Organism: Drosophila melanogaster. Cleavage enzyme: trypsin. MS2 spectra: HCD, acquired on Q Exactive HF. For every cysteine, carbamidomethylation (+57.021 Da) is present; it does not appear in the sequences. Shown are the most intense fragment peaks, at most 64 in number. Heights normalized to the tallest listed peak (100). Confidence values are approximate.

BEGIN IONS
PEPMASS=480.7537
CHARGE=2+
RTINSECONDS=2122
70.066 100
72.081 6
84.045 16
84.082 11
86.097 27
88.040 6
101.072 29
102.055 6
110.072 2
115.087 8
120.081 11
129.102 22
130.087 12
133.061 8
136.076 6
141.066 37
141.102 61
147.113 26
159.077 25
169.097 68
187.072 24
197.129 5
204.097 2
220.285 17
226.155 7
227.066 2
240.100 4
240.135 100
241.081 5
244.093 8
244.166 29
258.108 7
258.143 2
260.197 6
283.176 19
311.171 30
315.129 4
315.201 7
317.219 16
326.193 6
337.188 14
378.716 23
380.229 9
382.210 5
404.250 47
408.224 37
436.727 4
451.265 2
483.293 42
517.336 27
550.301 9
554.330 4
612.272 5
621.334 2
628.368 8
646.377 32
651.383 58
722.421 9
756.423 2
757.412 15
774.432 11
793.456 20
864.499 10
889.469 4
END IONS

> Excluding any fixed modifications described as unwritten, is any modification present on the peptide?
No, nothing to report.

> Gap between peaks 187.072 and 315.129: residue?
The residue mass of glutamine (Q) is 128.059, which matches the gap of 128.057.

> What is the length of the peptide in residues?
Number of residues: 9.

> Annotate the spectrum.
147.113 y1 +K; 260.197 y2 +L; 317.219 y3 +G; 404.250 y4 +S; 517.336 y5 +I; 646.377 y6 +E; 774.432 y7 +Q; 889.469 y8 +D; 187.072 b2 +AD; 315.129 b3 +Q; 129.102 y1-H2O; 130.087 y1-NH3; 628.368 y6-H2O; 756.423 y7-H2O; 757.412 y7-NH3; 378.716 y7-H2O^2; 159.077 a2; 240.135 internal-ISG-H2O; 258.143 internal-ISG; 84.045 immonium E-H2O; 84.082 immonium K-NH3; 86.097 immonium L/I; 88.040 immonium D; 101.072 immonium Q; 102.055 immonium E

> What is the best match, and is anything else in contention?
* ADQEISGLK	confident, 99%